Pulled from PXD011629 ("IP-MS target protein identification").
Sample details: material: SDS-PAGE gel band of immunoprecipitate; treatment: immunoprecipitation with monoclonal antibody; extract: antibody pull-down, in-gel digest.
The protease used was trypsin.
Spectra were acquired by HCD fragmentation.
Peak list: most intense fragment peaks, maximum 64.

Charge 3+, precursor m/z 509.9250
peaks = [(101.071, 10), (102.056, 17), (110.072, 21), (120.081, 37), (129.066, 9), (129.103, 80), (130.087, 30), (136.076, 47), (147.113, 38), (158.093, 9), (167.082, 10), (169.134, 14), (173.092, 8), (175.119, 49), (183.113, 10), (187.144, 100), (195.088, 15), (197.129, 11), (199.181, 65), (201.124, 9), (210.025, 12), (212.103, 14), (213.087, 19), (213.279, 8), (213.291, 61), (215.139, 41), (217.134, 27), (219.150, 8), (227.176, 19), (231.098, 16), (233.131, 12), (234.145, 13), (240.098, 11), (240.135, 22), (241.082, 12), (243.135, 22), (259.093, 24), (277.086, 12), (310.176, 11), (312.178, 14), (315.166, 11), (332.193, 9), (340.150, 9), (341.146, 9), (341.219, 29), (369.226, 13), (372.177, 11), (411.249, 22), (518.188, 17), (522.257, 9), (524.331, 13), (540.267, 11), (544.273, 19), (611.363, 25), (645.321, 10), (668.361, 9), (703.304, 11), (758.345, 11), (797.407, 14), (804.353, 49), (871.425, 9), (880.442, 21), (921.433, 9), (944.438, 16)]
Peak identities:
102.056	imm(E)
129.103	y(1)-H2O
130.087	y(1)-NH3
136.076	imm(Y)
147.113	y(1)
199.181	a(2)
227.176	b(2)
310.176	y(2)
372.177	int(LEE)
522.257	y(8)²⁺
540.267	y(4)
668.361	y(5)
797.407	y(6)
880.442	y(7)-CH4SO
944.438	y(7)
ID: ILEEVM[Oxidation]EKETYK
Estimated confidence: 0.99
Error: -0.4 ppm
Matched intensity: 30%
Bonds covered: 8 of 11
Species: Homo sapiens
Precursor neutral mass: 1526.753 Da
Residues whose order the peaks leave open: E9-T10